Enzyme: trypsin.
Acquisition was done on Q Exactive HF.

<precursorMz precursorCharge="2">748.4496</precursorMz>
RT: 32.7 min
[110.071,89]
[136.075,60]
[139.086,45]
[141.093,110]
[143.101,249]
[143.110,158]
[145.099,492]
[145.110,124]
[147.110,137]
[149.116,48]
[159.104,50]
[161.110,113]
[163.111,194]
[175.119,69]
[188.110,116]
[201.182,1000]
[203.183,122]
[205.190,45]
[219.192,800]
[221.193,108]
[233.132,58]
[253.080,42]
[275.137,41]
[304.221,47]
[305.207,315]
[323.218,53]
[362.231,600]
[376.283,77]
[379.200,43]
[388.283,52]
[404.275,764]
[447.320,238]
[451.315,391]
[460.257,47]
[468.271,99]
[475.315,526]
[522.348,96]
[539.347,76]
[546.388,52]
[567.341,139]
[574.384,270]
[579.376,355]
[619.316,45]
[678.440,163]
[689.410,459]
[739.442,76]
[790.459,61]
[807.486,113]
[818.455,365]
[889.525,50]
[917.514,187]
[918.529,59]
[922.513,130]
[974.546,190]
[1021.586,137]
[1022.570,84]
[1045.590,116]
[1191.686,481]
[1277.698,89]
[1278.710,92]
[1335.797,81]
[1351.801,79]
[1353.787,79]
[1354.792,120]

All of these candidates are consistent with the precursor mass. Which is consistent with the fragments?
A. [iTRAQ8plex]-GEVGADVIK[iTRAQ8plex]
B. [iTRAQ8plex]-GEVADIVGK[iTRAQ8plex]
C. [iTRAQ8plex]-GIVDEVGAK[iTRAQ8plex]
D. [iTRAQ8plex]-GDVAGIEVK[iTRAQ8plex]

C, [iTRAQ8plex]-GIVDEVGAK[iTRAQ8plex]. Matches among the b and y ions: 3 for A, 3 for B, 15 for C and 3 for D.

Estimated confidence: 99%
Interpreted peaks:
- 362.231: b1
- 447.320: a2
- 451.315: y1
- 475.315: b2
- 522.348: y2
- 546.388: a3
- 574.384: b3
- 579.376: y3
- 678.440: y4
- 689.410: b4
- 739.442: prec-18^2
- 790.459: y5-17
- 807.486: y5
- 818.455: b5
- 889.525: a6
- 917.514: b6
- 922.513: y6
- 974.546: b7
- 1021.586: y7
- 1045.590: b8